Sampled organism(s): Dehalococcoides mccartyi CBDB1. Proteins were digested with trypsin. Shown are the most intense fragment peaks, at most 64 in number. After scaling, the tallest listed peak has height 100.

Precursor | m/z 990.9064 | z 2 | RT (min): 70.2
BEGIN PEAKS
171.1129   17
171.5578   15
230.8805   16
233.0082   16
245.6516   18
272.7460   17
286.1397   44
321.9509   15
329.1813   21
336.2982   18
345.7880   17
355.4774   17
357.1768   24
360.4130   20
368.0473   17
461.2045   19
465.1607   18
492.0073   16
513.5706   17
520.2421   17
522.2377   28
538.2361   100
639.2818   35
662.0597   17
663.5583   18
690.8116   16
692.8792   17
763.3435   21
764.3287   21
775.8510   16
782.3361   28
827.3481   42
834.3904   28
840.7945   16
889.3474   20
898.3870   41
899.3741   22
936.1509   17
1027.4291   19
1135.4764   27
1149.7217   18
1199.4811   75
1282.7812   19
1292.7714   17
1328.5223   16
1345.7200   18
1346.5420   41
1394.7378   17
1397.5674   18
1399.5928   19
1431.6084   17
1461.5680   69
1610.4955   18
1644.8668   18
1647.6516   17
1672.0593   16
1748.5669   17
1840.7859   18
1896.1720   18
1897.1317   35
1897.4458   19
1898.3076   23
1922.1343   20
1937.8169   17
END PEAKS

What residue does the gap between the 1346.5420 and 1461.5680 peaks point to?
The interval measures 115.0260 and matches aspartate (D), residue mass 115.0269.

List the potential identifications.
GLDAYDFGDEAGMTPM[Oxidation]M[Oxidation]K
Est. probability: 99%
Close rivals: nothing close

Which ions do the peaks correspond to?
538.24 -> y4, 1199.48 -> y11, 1461.57 -> y13, 286.14 -> b3, 827.35 -> y7, 898.39 -> y8, 1346.54 -> y12, 639.28 -> y5, 782.34 -> b7, 834.39 -> y8-CH4SO, 1135.48 -> y11-CH4SO, 357.18 -> b4, 763.34 -> y7-CH4SO, 329.18 -> a4, 764.33 -> b7-H2O, 1027.43 -> y9, 465.16 -> internal-DAYD, 1397.57 -> y13-CH4SO, 171.11 -> b2, 520.24 -> b5, 1328.52 -> y12-H2O

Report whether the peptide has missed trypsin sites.
No.

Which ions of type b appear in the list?
b2, b3, b4, b5 and b7.